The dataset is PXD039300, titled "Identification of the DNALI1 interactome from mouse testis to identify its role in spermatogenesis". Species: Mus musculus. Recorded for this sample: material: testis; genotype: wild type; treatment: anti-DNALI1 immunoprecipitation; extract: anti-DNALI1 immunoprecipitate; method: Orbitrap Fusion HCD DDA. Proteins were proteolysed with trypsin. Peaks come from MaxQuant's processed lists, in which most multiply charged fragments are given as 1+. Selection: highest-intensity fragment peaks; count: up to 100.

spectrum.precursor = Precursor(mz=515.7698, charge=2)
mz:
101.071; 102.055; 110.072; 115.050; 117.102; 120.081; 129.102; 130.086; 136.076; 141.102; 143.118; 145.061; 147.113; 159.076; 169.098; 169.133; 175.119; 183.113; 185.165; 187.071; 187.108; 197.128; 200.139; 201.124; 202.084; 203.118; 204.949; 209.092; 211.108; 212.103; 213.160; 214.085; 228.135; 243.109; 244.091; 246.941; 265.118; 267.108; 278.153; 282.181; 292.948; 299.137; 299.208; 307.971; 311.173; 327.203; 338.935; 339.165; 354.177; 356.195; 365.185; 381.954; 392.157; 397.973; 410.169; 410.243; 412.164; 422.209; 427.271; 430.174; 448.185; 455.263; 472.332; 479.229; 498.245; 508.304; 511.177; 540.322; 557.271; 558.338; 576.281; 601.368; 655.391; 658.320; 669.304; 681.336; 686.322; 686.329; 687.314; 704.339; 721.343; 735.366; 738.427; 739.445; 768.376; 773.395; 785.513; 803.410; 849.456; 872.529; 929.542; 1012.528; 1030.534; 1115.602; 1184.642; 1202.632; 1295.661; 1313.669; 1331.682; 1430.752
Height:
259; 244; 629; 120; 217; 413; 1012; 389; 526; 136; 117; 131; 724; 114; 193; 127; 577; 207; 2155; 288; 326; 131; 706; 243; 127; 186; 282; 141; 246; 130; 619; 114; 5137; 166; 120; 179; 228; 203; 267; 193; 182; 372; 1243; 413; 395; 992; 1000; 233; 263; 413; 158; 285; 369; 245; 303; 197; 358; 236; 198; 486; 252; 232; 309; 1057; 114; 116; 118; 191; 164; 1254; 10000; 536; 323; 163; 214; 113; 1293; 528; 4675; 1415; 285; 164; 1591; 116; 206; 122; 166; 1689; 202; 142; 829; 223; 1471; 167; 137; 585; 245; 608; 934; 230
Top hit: GGLVQPGGSMK 99%
Formula: C43H75N13O14S; Monoisotopic mass: 1029.5277 Da; Bonds covered: 9 of 10; Residues whose order the peaks leave open: none
Fragment matches:
- y1, 147.113
- y2, 278.153
- y3, 365.185
- y4, 422.209
- y5, 479.229
- y6, 576.281
- y7, 704.339
- y8, 803.410
- b2, 115.050
- b3, 228.135
- b4, 327.203
- b5, 455.263
- y1-H2O, 129.102
- y1-NH3, 130.086
- y7-H2O, 686.329
- y7-NH3, 687.314
- a3, 200.139
- a4, 299.208
- prec, 1030.534
- GS internal, 145.061
- LV-CO internal, 185.165
- GGS internal, 202.084
- PGG internal, 212.103
- LV internal, 213.160
- PGGS internal, 299.137
- PGGSM internal, 430.174
- imm. Q, 101.071